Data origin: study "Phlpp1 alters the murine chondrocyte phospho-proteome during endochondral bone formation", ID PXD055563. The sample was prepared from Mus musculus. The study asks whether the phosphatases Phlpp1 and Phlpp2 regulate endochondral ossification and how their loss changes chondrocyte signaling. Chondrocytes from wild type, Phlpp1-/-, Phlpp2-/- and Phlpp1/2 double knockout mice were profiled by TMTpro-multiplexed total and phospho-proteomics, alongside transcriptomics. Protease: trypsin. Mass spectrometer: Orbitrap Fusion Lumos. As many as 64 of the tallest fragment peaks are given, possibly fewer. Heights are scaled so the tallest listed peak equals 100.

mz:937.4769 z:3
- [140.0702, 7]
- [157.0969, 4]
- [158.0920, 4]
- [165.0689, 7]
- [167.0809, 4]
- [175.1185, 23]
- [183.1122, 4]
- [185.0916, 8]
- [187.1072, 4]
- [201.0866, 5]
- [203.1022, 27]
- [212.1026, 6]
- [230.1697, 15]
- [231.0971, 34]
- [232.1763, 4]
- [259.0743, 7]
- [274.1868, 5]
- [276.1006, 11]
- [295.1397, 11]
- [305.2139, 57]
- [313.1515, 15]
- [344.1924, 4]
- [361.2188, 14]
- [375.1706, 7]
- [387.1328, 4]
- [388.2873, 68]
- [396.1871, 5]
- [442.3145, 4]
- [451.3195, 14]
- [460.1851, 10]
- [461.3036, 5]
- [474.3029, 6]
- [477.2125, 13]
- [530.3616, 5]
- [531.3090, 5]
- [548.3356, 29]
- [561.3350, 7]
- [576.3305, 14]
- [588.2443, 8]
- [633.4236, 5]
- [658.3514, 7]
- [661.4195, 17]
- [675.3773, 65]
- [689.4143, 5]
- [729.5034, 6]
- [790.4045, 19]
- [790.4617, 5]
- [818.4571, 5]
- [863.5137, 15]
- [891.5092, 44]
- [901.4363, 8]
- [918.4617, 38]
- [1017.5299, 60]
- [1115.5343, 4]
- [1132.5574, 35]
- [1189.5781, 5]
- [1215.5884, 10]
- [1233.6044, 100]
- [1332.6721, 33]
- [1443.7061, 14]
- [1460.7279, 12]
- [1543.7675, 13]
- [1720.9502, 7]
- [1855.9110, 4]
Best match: TEIDK[TMTpro]PSQM[Oxidation]QVTDVQDNSISVR [more likely than not, 80%]; or TEIDK[TMTpro]P[Oxidation]SQMQVTDVQDNSISVR [less likely, 15%]
Protein match: Fibronectin (Fn1, P11276) | Location: 1630-1651
Annotated peaks (top candidate):
- [140.0702, 7] = none
- [157.0969, 4] = internal-PS-CO
- [158.0920, 4] = y1-NH3
- [165.0689, 7] = none
- [167.0809, 4] = internal-PS-H2O
- [175.1185, 23] = y1
- [183.1122, 4] = none
- [185.0916, 8] = internal-PS
- [187.1072, 4] = internal-SV
- [201.0866, 5] = none
- [203.1022, 27] = a2
- [212.1026, 6] = none
- [230.1697, 15] = none
- [231.0971, 34] = b2
- [232.1763, 4] = none
- [259.0743, 7] = none
- [274.1868, 5] = y2
- [276.1006, 11] = internal-QM[Oxidation]
- [295.1397, 11] = internal-PSQ-H2O
- [305.2139, 57] = cleaved tag
- [313.1515, 15] = internal-PSQ
- [344.1924, 4] = y3-NH3
- [361.2188, 14] = y3
- [375.1706, 7] = internal-M[Oxidation]QV
- [387.1328, 4] = none
- [388.2873, 68] = none
- [396.1871, 5] = none
- [442.3145, 4] = none
- [451.3195, 14] = none
- [460.1851, 10] = internal-PSQM[Oxidation]
- [461.3036, 5] = none
- [474.3029, 6] = y4
- [477.2125, 13] = none
- [530.3616, 5] = internal-K[TMTpro]P
- [531.3090, 5] = none
- [548.3356, 29] = internal-DK[TMTpro]
- [561.3350, 7] = y5
- [576.3305, 14] = none
- [588.2443, 8] = internal-PSQM[Oxidation]Q
- [633.4236, 5] = none
- [658.3514, 7] = y6-NH3
- [661.4195, 17] = internal-IDK[TMTpro]
- [675.3773, 65] = y6
- [689.4143, 5] = none
- [729.5034, 6] = none
- [790.4045, 19] = y7
- [790.4617, 5] = internal-EIDK[TMTpro]
- [818.4571, 5] = none
- [863.5137, 15] = a5
- [891.5092, 44] = b5
- [901.4363, 8] = y8-NH3
- [918.4617, 38] = y8
- [1017.5299, 60] = y9
- [1115.5343, 4] = y10-NH3
- [1132.5574, 35] = y10
- [1189.5781, 5] = none
- [1215.5884, 10] = y11-H2O
- [1233.6044, 100] = y11
- [1332.6721, 33] = y12
- [1443.7061, 14] = y13-NH3
- [1460.7279, 12] = y13
- [1543.7675, 13] = y14-CH4SO
- [1720.9502, 7] = none
- [1855.9110, 4] = y17-CH4SO